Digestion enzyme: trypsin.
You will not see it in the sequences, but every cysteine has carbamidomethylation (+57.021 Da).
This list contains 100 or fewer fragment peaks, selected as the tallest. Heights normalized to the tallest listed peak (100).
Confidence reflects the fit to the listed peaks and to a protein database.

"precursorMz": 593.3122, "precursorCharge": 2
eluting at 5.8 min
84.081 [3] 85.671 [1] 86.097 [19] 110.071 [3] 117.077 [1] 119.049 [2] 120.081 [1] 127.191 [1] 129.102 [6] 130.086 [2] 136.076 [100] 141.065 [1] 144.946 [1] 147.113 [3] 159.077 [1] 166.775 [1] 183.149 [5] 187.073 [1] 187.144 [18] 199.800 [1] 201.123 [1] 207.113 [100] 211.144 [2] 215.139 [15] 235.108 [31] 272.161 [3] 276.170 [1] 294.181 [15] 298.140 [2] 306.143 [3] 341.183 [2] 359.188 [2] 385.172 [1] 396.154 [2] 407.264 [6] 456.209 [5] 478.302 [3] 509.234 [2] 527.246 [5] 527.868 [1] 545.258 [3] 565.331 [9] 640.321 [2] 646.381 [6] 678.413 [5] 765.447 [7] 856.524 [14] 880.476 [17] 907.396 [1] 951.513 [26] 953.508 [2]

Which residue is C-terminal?
It is lysine (K).

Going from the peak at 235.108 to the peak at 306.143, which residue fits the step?
Here the gap is 71.035, a match for alanine (A) with its residue mass of 71.037.

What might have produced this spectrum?
AYADSISAIFK
Est. probability: 99%
Runners-up: n/a

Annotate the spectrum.
m/z 84.08: K-NH3 immonium
m/z 86.10: L/I immonium
m/z 120.08: F immonium
m/z 129.10: y1-H2O
m/z 130.09: y1-NH3
m/z 136.08: Y immonium
m/z 141.07: SA-H2O internal
m/z 147.11: y1
m/z 159.08: SA internal
m/z 187.07: AD internal
m/z 201.12: SI internal
m/z 207.11: a2
m/z 235.11: b2
m/z 272.16: ISA internal
m/z 276.17: y2-H2O
m/z 294.18: y2
m/z 306.14: b3
m/z 407.26: y3
m/z 478.30: y4
m/z 565.33: y5
m/z 678.41: y6
m/z 765.45: y7
m/z 880.48: y8
m/z 951.51: y9

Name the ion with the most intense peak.
You are looking at a2 at m/z 207.113, which corresponds to the first 2 residues (AY), charge 1+, minus CO.

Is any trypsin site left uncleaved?
Count: 0.